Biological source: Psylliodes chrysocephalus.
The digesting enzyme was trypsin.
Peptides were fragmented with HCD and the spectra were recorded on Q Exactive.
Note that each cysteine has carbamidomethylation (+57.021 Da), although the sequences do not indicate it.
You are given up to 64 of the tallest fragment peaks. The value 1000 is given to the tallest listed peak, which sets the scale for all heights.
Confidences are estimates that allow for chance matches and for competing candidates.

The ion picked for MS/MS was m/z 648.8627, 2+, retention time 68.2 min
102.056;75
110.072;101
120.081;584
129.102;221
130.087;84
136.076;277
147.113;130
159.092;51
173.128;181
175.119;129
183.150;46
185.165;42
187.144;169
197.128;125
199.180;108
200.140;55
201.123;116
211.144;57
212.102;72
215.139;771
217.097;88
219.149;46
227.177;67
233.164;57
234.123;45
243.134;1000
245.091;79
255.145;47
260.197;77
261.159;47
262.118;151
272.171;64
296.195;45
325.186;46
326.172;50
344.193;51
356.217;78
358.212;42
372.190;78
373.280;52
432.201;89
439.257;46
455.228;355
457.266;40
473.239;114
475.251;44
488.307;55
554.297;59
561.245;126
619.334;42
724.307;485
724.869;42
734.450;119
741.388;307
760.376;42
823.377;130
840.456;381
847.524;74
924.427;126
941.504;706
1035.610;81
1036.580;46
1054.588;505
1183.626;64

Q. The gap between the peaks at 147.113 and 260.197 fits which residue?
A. The match is leucine or isoleucine (L/I): gap 113.084, residue mass 113.084.

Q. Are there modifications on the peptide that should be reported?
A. None to report.

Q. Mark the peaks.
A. 120.08 [imm(F)] | 129.10 [y1-H2O] | 262.12 [b2] | 147.11 [y1] | 734.45 [y6] | 130.09 [y1-NH3] | 1035.61 [y9] | 245.09 [b2-NH3] | 260.20 [y2] | 847.52 [y7] | 488.31 [y4] | 373.28 [y3] | 234.12 [a2]

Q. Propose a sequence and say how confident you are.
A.
- FNSTLFVDIIK (0.99)

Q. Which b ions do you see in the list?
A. b2.

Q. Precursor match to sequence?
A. The error is -1.3 ppm relative to the theoretical m/z of 648.8635.

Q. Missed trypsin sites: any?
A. Zero missed sites.